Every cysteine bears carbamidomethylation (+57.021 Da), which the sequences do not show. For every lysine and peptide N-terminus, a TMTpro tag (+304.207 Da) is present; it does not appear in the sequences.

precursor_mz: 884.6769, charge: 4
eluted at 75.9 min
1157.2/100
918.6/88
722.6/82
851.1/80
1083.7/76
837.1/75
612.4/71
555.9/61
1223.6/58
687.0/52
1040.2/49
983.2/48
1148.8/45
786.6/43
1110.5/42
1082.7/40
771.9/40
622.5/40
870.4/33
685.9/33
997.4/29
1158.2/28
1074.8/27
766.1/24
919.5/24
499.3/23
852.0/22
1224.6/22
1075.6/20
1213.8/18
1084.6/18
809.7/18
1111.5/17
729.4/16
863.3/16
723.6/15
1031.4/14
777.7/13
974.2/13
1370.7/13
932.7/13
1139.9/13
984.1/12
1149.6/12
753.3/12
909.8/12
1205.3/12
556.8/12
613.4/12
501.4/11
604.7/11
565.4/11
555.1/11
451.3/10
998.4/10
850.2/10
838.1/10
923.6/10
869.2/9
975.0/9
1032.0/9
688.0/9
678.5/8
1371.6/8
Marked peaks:
451.3  y1 +K
501.4  y5++
622.5  y7++ +NQ
687.0  y8++ +E
837.1  y11++ +TQA
918.6  y12++ +Y
1040.2  y14++ +NE
1083.7  y15++ +S
1157.2  y16++ +F
771.9  y16+++
1213.8  y17++ +I
809.7  y17+++
753.3  b4
997.4  b6 +DE
1110.5  b7 +L
1223.6  b8 +I
1370.7  b9 +F
851.1  b12++ +SNE
932.7  b13++ +Y
1082.7  b16++ +TQA
923.6  b13-H2O++
565.4  a3 or y6++
722.6  y9++ or y15+++
786.6  y10++ or b11++
983.2  y13++ or b14++
998.4  b6 13C
1111.5  b7 13C
1224.6  b8 13C
1371.6  b9 13C
Interpretation: CAGCDELIFSNEYTQAENQNWHLK (0.99)
Elemental formula: C141[13C]14H233N37[15N]4O49S2; Cleavages seen: 12 of 23; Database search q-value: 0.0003; From protein: Testin (TES, Q9UGI8); Precursor neutral mass: 3534.678 Da; Order taken from the database: C1-C4, D5-E6, N11-E12, T14-A16, N18-Q19, N20-L23

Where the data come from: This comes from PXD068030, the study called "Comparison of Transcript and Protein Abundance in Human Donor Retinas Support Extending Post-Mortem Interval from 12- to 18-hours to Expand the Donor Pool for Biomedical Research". Sample: Homo sapiens. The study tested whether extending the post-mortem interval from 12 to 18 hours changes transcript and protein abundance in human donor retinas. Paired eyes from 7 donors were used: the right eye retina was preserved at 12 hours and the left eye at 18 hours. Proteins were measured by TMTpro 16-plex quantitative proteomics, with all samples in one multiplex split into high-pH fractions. Experimental condition: material: retina (macular punch inferior to fovea); mixed in multiplex: post-mortem interval 12 h and 18 h, 7 donors; fraction: high pH fraction 26% acetonitrile. Peptides were generated by digestion with trypsin. MS/MS on Orbitrap Eclipse, fragmentation by CID. Low-resolution MS/MS; allow 0.5 m/z on fragment masses.